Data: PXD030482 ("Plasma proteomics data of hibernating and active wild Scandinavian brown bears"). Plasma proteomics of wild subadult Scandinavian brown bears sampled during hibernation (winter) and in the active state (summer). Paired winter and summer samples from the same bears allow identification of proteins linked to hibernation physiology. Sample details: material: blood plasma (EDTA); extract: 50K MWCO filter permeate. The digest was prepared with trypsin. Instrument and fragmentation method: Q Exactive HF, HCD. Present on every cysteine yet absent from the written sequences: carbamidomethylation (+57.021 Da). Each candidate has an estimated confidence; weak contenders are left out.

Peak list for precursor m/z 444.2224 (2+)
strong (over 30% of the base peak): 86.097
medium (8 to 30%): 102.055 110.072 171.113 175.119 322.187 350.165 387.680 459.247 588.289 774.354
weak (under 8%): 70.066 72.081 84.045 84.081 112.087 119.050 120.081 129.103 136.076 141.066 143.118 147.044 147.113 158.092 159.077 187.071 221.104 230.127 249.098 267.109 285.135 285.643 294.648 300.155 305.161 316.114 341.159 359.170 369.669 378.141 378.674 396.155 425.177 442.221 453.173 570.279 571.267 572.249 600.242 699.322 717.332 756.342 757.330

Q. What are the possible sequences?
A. LGEEHFR
Confidence in the match: 99%

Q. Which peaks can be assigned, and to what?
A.
m/z 175.119: y1
m/z 322.187: y2
m/z 459.247: y3
m/z 588.289: y4
m/z 294.648: y4++
m/z 717.332: y5
m/z 359.170: y5++
m/z 774.354: y6
m/z 387.680: y6++
m/z 171.113: b2
m/z 300.155: b3
m/z 158.092: y1-NH3
m/z 305.161: y2-NH3
m/z 442.221: y3-NH3
m/z 570.279: y4-H2O
m/z 571.267: y4-NH3
m/z 285.643: y4-H2O++
m/z 699.322: y5-H2O
m/z 350.165: y5-H2O++
m/z 756.342: y6-H2O
m/z 757.330: y6-NH3
m/z 378.674: y6-H2O++
m/z 143.118: a2
m/z 159.077: int(GE-CO)
m/z 187.071: int(GE)
m/z 249.098: int(EH-H2O)
m/z 267.109: int(EH)
m/z 285.135: int(HF)
m/z 316.114: int(GEE)
m/z 378.141: int(EEH-H2O)
m/z 396.155: int(EEH)
m/z 453.173: int(GEEH)
m/z 84.045: imm. E-H2O
m/z 86.097: imm. L/I
m/z 102.055: imm. E
m/z 110.072: imm. H
m/z 112.087: imm. R-NH3
m/z 120.081: imm. F